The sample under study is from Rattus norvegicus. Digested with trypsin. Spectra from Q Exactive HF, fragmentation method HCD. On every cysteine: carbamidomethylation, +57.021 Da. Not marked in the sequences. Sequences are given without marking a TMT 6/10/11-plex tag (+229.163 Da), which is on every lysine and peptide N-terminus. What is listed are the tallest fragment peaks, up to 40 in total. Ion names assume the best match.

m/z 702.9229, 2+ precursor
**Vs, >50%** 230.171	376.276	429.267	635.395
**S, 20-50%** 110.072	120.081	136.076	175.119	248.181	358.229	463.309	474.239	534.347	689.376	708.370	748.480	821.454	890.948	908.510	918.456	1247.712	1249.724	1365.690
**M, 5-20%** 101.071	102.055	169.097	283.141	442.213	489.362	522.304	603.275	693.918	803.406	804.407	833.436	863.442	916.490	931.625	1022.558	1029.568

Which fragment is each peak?
tag ion 230.171
y1 376.276
b2 474.239
y2 489.362
b3 603.275
parent-H2O^2 693.918
b7 1029.568
b6 916.490
E immonium 102.055
b5 803.406

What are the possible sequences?
EDELSLIK
Assignment confidence: 99%

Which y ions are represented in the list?
y1 and y2.

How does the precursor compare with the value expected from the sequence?
The calculated m/z comes out at 702.9211, for an error of +2.5 ppm.

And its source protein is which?
Cytoplasmic protein (Nck1, A0A9K3Y859), residues 122 to 129.